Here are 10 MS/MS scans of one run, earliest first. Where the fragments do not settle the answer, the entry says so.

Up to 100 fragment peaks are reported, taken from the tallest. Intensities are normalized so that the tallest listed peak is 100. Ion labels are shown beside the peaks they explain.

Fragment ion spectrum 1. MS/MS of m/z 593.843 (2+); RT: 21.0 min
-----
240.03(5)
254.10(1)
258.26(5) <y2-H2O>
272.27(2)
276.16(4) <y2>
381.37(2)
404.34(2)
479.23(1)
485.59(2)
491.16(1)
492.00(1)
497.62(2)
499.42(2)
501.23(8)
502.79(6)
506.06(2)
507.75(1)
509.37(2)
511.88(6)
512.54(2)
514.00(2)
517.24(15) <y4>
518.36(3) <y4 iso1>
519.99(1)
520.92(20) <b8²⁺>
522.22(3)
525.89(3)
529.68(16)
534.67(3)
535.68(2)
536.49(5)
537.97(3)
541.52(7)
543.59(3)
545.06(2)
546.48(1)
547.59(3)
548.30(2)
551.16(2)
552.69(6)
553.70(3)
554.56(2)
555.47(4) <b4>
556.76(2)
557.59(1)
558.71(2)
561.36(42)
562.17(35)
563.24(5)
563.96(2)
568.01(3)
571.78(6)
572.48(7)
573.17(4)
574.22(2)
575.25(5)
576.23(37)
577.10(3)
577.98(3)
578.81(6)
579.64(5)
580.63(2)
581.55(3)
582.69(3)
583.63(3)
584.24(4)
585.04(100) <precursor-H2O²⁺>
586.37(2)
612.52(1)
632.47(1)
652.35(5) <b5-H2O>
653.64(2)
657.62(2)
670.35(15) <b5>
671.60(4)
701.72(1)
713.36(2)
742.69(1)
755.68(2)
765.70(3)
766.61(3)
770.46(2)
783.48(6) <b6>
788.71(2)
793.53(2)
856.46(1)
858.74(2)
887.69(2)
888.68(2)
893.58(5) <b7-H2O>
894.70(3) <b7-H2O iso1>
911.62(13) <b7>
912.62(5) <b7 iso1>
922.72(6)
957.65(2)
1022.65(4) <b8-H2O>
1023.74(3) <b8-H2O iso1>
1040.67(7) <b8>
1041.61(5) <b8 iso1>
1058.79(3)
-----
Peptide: (cam)-EIVRDIKEK
Conf.: 0.65
Alternative assignments: E(cam)IVRDIKEK [0.05]

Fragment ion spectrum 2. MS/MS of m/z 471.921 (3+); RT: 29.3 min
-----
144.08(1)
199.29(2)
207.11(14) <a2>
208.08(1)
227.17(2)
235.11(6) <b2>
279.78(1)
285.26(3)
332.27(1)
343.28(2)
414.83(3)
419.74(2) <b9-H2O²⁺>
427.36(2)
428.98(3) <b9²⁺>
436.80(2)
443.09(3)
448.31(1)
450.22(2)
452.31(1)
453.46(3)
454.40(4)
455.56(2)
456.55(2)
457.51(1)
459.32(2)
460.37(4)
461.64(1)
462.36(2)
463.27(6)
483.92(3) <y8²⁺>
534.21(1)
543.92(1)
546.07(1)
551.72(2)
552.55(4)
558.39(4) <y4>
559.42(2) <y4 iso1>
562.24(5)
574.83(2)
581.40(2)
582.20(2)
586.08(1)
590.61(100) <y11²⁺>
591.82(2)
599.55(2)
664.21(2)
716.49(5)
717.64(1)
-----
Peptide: SFGGVTHGLPEK(cam)K
Conf.: 0.65
Alternative assignments: SFGGVTHGLPEKK(cam) [0.05]; SFGGVTHGLPE(cam)KK [0.05]

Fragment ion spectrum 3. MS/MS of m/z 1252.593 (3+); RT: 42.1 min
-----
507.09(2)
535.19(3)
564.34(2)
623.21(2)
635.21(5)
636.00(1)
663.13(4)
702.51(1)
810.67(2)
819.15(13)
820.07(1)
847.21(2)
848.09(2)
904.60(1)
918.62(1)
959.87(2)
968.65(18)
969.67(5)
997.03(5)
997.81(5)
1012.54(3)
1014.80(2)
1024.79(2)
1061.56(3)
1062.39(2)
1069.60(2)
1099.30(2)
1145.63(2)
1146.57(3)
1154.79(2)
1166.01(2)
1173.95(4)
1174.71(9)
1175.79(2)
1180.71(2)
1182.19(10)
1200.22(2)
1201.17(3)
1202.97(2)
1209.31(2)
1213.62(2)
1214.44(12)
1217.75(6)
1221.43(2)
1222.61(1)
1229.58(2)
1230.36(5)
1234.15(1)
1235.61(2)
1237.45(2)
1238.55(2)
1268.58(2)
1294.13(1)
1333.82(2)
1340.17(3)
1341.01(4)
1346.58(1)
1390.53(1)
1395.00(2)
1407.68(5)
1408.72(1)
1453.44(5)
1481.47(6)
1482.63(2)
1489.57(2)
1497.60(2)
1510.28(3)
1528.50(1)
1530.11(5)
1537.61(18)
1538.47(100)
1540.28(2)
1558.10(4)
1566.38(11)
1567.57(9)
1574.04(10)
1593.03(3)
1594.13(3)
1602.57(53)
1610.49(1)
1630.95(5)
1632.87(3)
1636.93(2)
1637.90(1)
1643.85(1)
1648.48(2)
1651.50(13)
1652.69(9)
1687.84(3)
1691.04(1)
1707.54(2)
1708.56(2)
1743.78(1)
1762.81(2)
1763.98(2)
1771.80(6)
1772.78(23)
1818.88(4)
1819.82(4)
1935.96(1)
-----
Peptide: unassigned

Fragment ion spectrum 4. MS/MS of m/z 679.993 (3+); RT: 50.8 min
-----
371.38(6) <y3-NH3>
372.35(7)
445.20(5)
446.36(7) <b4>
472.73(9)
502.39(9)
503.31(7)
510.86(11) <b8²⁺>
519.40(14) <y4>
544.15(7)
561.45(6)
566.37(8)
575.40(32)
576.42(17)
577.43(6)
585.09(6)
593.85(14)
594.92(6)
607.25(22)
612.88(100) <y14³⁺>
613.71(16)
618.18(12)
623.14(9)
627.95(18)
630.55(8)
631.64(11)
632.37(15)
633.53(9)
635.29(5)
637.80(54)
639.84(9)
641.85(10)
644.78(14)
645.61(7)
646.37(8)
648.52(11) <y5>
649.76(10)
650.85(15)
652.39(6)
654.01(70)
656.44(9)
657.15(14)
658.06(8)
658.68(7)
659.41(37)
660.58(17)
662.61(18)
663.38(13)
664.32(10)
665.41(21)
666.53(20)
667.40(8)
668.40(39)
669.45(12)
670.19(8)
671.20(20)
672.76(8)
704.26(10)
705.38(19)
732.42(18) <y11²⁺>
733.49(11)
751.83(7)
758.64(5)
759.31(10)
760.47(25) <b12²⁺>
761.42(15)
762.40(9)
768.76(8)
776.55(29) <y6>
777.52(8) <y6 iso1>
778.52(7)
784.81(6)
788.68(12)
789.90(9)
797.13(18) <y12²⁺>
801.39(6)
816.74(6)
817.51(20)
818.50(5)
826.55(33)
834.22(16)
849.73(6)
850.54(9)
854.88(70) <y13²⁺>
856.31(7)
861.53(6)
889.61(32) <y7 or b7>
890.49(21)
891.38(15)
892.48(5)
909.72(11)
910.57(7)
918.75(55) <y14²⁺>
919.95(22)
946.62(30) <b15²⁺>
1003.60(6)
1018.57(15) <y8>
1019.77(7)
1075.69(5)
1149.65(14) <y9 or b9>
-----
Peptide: AMKDEEK(cam)MELQEMQLK
Conf.: 0.35
Alternative assignments: AMKDEEKM(cam)ELQEMQLK [0.15]; AMKDEE(cam)KMELQEMQLK [0.10]; AMKDE(cam)EKMELQEMQLK [0.05]

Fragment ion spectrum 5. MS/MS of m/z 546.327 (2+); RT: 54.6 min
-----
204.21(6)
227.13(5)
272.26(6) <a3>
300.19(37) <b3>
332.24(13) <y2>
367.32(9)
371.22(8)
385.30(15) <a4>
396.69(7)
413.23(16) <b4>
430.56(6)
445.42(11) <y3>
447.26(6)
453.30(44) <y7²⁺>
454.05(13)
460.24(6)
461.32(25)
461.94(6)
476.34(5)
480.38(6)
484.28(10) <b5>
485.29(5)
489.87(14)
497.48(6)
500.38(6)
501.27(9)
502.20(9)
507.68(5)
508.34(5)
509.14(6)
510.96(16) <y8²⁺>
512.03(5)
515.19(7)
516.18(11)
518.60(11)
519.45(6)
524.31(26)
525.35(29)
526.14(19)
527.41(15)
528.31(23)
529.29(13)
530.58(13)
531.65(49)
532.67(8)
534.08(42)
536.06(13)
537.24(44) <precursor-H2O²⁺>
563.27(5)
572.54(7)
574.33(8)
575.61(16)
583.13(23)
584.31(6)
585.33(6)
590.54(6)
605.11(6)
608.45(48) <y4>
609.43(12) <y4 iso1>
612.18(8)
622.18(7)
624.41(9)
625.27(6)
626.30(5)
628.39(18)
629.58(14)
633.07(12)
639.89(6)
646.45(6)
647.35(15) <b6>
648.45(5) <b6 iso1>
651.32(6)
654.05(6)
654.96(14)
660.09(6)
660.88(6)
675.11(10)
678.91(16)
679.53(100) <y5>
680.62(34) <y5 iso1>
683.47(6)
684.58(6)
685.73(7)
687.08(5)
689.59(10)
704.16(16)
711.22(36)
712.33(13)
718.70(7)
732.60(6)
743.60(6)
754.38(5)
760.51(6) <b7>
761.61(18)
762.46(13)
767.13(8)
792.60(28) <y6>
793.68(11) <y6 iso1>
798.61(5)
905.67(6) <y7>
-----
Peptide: ADLIAYLK(cam)K
Conf.: 0.60
Alternative assignments: ADLIAYLKK(cam) [0.15]

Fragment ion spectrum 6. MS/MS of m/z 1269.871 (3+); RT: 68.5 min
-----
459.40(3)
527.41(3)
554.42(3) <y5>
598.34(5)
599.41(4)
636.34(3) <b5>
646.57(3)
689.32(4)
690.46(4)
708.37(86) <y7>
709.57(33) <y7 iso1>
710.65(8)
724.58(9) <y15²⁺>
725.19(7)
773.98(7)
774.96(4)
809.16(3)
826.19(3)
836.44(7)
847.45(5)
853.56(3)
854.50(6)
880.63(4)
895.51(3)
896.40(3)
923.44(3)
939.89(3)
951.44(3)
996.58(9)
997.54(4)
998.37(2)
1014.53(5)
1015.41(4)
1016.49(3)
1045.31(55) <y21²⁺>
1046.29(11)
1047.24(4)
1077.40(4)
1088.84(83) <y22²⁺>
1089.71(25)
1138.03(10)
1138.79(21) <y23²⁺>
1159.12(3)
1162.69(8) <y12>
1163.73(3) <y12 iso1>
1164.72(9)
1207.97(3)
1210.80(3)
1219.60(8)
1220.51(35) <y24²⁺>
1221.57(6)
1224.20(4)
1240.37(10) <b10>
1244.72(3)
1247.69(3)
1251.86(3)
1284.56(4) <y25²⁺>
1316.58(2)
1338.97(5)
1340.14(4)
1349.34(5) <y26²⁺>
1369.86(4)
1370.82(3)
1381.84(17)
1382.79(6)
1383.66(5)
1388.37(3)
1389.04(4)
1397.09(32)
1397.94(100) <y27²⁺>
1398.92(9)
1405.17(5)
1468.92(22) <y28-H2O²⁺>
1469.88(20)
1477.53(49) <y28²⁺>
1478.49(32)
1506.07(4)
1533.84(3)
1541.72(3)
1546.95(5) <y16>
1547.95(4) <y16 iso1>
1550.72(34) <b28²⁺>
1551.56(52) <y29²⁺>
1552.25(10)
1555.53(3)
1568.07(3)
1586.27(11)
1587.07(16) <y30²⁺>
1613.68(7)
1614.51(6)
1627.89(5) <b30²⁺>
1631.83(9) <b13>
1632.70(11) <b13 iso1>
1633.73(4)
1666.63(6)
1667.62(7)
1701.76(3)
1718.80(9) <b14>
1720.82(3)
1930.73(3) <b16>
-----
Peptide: EGEC(cam)C(cam)AFC(cam)PEEYVSPN(deam)SEDVGVEGPKGDPGPQGPR
Conf.: 0.65
Alternative assignments: EGEC(cam)C(cam)AFC(cam)PEEYVSPNSEDVGVEGPKGDPGPQGPR via the M+1 peak [0.10]

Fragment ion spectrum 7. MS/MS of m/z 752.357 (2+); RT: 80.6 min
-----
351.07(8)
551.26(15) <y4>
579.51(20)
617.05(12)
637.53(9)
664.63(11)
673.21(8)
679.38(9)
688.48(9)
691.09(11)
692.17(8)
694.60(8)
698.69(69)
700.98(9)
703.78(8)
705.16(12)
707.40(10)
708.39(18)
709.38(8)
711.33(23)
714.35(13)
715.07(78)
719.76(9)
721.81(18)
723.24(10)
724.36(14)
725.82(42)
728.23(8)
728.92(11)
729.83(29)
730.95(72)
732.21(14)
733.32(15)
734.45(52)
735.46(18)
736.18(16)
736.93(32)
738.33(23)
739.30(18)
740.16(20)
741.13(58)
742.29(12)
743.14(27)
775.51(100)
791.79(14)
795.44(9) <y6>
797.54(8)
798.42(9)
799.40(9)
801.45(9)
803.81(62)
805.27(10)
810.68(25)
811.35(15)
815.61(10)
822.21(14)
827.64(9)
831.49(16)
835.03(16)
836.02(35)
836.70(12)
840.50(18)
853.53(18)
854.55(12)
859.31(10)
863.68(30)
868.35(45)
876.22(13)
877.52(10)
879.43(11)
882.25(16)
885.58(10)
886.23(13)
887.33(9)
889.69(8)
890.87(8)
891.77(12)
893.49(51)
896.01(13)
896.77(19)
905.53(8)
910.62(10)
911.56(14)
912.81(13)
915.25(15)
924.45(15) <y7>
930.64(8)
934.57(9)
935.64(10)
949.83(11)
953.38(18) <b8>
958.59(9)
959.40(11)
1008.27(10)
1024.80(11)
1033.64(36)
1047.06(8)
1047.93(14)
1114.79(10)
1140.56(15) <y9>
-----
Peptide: SYLSEEMIAE(cam)FK
Conf.: 0.30
Alternative assignments: SYLSEEMIAEFK(cam) [0.10]

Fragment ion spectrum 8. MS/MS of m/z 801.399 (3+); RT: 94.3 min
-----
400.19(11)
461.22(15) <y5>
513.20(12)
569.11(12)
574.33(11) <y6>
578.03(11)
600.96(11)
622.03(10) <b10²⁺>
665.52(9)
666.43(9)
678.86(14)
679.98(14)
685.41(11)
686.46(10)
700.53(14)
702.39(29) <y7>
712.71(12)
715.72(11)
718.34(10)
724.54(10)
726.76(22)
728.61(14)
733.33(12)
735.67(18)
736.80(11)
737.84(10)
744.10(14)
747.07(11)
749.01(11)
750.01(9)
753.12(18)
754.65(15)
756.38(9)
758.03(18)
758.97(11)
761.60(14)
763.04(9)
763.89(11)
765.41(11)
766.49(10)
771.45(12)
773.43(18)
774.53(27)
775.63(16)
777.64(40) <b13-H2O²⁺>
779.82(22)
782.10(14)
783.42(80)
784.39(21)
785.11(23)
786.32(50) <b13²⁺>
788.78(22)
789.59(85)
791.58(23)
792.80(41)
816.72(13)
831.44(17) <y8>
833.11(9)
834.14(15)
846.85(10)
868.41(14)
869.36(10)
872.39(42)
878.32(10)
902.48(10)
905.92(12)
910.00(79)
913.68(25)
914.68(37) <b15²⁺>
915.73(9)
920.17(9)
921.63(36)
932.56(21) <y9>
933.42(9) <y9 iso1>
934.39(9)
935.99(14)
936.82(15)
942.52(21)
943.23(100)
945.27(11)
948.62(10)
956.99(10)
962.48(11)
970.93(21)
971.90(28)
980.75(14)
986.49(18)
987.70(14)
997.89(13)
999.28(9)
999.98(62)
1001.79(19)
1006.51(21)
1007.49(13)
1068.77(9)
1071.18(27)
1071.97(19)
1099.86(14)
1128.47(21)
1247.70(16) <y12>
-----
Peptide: ENK(cm)NLQQEISDLTEQIAEGGK
Conf.: 0.30

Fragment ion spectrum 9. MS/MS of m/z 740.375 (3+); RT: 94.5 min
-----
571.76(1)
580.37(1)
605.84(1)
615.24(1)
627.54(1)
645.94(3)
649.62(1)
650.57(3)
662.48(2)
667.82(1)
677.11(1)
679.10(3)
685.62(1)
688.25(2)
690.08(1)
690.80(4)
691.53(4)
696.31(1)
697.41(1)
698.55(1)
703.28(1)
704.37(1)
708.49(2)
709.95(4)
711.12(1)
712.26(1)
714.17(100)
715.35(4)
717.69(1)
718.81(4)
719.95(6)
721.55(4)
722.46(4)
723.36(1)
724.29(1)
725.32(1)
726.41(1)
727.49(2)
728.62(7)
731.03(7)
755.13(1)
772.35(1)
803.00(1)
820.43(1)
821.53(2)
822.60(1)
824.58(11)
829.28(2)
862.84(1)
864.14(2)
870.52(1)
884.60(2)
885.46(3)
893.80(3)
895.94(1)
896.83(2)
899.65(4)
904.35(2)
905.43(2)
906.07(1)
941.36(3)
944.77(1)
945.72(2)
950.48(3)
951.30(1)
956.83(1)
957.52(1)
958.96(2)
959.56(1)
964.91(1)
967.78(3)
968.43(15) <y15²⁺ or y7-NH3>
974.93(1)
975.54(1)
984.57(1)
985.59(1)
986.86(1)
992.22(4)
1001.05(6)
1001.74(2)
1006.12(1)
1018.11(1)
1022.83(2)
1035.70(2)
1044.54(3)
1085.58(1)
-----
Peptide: LAVPDSKC(cam)VYTYIQ(deam)ELYR
Conf.: 0.45

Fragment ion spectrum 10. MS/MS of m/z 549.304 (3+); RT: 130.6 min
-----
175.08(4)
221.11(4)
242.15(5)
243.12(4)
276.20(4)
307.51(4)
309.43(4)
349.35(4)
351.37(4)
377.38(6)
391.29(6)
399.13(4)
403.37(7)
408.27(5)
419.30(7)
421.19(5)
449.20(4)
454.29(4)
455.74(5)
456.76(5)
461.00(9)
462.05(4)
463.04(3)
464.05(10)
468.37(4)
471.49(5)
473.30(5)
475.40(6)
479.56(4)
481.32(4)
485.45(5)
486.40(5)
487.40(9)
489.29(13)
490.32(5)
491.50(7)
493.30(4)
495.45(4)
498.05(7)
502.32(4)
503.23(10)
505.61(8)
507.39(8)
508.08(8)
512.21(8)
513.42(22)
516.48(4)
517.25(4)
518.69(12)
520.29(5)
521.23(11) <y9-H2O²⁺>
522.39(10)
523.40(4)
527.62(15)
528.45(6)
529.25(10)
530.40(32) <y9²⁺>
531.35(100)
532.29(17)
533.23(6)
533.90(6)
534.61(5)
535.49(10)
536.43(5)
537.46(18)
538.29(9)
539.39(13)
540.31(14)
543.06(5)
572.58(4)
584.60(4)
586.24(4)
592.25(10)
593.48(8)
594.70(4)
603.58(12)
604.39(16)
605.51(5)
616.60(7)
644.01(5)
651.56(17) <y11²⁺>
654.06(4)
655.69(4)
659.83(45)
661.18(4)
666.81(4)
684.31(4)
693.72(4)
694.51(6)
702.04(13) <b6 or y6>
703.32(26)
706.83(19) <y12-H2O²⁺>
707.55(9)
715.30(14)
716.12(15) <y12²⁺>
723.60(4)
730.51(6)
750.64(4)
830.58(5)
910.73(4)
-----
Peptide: SKQ(deam)LEDELVSLQKK
Conf.: 0.55
Alternative assignments: SKQLEDELVSLQ(deam)KK [0.20]; SKQLEDELVSLQKK via the M+1 peak [0.10]
Taxon: Mus musculus

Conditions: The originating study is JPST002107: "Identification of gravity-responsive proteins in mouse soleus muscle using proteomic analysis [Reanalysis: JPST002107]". The sample comes from Mus musculus. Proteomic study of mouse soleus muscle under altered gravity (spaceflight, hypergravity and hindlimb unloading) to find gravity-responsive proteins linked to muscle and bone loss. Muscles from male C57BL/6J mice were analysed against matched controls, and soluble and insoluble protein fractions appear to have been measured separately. Cleavage enzyme: trypsin. Recorded with CID fragmentation (instrument: LTQ Orbitrap Elite). Expect fragment mass errors of up to 0.5 m/z.